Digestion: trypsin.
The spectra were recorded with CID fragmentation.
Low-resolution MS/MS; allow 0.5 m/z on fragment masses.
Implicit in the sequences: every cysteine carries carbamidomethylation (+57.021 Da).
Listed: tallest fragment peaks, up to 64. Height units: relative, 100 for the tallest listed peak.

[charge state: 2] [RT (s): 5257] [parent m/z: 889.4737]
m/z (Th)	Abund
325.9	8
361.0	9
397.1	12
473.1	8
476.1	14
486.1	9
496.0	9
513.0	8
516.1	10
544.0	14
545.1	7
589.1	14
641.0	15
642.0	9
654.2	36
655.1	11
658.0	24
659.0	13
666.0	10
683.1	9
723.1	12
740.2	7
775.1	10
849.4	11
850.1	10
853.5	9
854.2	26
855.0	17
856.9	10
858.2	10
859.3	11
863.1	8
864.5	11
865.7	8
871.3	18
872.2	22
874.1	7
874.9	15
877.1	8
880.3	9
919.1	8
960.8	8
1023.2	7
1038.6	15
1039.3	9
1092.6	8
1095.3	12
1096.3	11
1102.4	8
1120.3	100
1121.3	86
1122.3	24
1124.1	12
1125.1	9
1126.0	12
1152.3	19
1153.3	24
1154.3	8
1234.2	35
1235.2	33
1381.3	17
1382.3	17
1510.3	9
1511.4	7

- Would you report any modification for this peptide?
  No, none.

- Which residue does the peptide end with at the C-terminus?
  Lysine, i.e. K.

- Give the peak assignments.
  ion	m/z
y3	361.0
b4	397.1
y4	476.1
a5	516.1
b5	544.0
y5	589.1
b6-NH3	641.0
b6	658.0
b6 13C	659.0
y7	775.1
y8-H2O	858.2
a8	874.1
p-H2O^2	880.3
y9	1023.2
y10-H2O	1102.4
y10	1120.3
y10 13C	1121.3
y11	1234.2
y11 13C	1235.2
y12	1381.3
y12 13C	1382.3
y13	1510.3
y13 13C	1511.4

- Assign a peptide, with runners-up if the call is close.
  APVEFNPFTSVLDTLK
Confidence: very high

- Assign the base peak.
  m/z 1120.3 is identified as y10, representing the last 10 residues (PFTSVLDTLK), charge 1+.

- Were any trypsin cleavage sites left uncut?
  Missed sites: 0.